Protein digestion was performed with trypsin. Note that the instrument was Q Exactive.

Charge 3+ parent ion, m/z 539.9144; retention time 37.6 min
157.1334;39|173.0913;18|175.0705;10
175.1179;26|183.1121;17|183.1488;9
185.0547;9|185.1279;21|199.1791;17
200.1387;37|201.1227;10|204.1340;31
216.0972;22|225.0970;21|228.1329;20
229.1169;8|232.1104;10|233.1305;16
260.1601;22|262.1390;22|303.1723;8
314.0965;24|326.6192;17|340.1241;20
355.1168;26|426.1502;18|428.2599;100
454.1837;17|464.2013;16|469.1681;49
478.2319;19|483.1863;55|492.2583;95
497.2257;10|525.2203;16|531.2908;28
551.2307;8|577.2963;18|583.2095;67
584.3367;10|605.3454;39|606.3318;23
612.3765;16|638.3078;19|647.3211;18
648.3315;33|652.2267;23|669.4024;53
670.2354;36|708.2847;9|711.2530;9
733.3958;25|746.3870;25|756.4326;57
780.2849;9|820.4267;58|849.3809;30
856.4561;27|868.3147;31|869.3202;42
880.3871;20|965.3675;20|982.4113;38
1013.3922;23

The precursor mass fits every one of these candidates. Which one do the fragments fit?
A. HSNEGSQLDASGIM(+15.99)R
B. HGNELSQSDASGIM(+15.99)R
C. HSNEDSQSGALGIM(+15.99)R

The answer is C.

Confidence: almost certain, 99%
Annotated peaks:
428.2599	y4-CH4SO
492.2583	y4
583.2095	b5
820.4267	y8
756.4326	y8-CH4SO
669.4024	y7-CH4SO
605.3454	y5
670.2354	b6
868.3147	b8-NH3
175.1179	y1
733.3958	y7
1013.3922	b10
652.2267	b6-H2O
216.0972	int(SGA)
225.0970	b2
326.6192	b6-H2O²⁺
612.3765	y6-CH4SO
780.2849	b7-H2O
303.1723	y5²⁺